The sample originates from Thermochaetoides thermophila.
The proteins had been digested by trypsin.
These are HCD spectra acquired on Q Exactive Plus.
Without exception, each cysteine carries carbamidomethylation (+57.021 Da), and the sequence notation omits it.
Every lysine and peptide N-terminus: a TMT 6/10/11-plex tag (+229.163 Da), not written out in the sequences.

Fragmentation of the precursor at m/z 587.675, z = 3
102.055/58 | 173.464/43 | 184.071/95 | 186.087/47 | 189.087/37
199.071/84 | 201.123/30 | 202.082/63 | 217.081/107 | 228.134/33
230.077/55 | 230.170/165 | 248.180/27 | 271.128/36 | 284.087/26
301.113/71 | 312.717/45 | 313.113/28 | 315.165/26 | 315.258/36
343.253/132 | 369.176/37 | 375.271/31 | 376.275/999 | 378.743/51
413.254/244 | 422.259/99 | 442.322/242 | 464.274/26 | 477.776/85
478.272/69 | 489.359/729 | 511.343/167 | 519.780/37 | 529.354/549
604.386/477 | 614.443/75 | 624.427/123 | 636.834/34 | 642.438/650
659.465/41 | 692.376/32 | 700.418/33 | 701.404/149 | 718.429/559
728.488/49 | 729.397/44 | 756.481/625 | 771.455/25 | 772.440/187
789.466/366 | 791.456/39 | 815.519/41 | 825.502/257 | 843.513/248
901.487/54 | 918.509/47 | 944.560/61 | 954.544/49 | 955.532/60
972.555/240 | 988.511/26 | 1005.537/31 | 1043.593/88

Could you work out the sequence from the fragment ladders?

A neutral mass of 1760.003 Da follows from the precursor at m/z 587.675 with charge 3+.

y ladder as read from the C-terminus, with water plus a proton (19.018) as the base:
y1 376.275: +357.257 = K(+229.16)
y2 489.359: +113.084 = L/I
y3 604.386: +115.027 = D
y4 718.429: +114.043 = N
y5 789.466: +71.037 = A
y6 918.509: +129.043 = E
y7 1005.537: +87.028 = S
MH+ minus the last y ion: 755.47 = a gap of unknown composition

b series (read from the N-terminus; start 1.007, a proton):
b1 343.253: +342.246 = L/I with the terminal +229.16
b2 442.322: +99.069 = V
b3 529.354: +87.032 = S
b4 642.438: +113.084 = L/I
b5 756.481: +114.043 = N
b6 843.513: +87.032 = S
b7 972.555: +129.042 = E
b8 1043.593: +71.038 = A

Record: peptide IVSLNSEANDLK, matched; mass 1760.009 Da, calculated. The ladders do not distinguish L from I.

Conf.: near certain
Peak assignments:
Imm-E 102.06
int(NS-H2O) 184.07
int(AN) 186.09
int(SE-CO) 189.09
int(SE-H2O) 199.07
int(SL) 201.12
int(NS) 202.08
int(SE) 217.08
int(LN) 228.13
int(ND) 230.08
intact tag 230.17
int(AND) 301.11
int(SLN) 315.17
a1 315.26
b1 343.25
y1 376.28
b2 442.32
y2 489.36
b3-H2O 511.34
b3 529.35
y3 604.39
a4 614.44
b4-H2O 624.43
b4 642.44
y4-H2O 700.42
y4-NH3 701.40
y4 718.43
a5 728.49
b5 756.48
y5-H2O 771.46
y5-NH3 772.44
y5 789.47
a6 815.52
b6-H2O 825.50
b6 843.51
y6-NH3 901.49
y6 918.51
a7 944.56
b7-H2O 954.54
b7-NH3 955.53
b7 972.56
y7-NH3 988.51
y7 1005.54
b8 1043.59